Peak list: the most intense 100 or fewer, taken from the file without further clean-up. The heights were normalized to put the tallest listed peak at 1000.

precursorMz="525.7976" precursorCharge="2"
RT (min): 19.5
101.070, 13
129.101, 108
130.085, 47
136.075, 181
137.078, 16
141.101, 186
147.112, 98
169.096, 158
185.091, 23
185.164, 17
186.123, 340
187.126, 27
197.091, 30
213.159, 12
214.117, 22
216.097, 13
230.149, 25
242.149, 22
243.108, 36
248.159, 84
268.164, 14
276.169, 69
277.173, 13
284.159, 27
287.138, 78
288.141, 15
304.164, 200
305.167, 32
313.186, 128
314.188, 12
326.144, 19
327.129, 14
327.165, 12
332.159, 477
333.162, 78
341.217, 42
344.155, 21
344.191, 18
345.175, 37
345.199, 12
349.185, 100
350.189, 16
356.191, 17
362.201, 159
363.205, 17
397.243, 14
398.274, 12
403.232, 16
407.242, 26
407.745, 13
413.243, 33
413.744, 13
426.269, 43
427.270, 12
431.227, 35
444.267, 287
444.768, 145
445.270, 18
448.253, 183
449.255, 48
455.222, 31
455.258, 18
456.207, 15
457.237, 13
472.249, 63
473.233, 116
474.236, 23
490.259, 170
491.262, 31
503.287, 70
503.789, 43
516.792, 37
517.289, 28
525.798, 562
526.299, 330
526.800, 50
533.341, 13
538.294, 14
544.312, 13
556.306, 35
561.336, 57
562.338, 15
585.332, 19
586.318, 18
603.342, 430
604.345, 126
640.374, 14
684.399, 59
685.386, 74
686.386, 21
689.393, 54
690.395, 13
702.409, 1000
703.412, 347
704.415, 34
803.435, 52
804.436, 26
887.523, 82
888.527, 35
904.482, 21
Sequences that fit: {"YK[+57.0215]VIQNTK": "90%"}
Modified residues: carbamidomethylation on K2; Molecular formula: C47H79N13O14; Calculated mass: 1049.5869 Da; Precursor mass error: -6.0 ppm; Explained intensity: 78%; Bond coverage: 7 of 7; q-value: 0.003; Species: Flavobacterium johnsoniae; Order taken from the database: none
Peak labels: 702.409 y6; 525.798 p++; 332.159 b2-NH3; 603.342 y5; 703.412 y6 isotope; 526.299 p++ isotope; 444.267 y7++; 448.253 b3; 136.075 immonium Y; 490.259 y4; 362.201 y3; 444.768 y7++ isotope; 604.345 y5 isotope; 473.233 y4-NH3; 129.101 y1-H2O; 349.185 b2; 147.112 y1; 248.159 y2; 887.523 y7; 333.162 b2-NH3 isotope; 685.386 y6-NH3; 472.249 y4-H2O; 684.399 y6-H2O; 561.336 b4; 689.393 b5; 803.435 b6; 526.800 p++ 2nd isotope; 449.255 b3 isotope; 130.085 y1-NH3; 341.217 internal-VIQ; 345.175 y3-NH3; 516.792 p-H2O++; 243.108 internal-QN; 888.527 y7 isotope; 431.227 b3-NH3; 704.415 y6 2nd isotope; 491.262 y4 isotope; 517.289 p-H2O++ isotope; 804.436 b6 isotope; 230.149 y2-H2O; 474.236 y4-NH3 isotope; 242.149 internal-IQ; 904.482 b7; 344.155 internal-QNT; 686.386 y6-NH3 isotope; 326.144 internal-QNT-H2O; 585.332 y5-H2O; 455.258 internal-VIQN; 586.318 y5-NH3; 344.191 y3-H2O; 445.270 y7++ 2nd isotope; 363.205 y3 isotope; 356.191 internal-IQN; 185.164 internal-VI-CO; 137.078 immonium Y isotope; 350.189 b2 isotope; 562.338 b4 isotope; 690.395 b5 isotope; 533.341 a4; 544.312 b4-NH3; 457.237 internal-IQNT; 101.070 immonium Q; 216.097 internal-NT; 345.199 b5++; 213.159 internal-VI; 398.274 internal-K[+57.0215]VI

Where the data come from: The material is from Flavobacterium johnsoniae UW101. The sample: strain: UW101; material: soluble fraction; extract: SDS-PAGE gel bands, trypsin digest. Peptides were generated by digestion with trypsin. Instrument for these spectra: Orbitrap Fusion Lumos.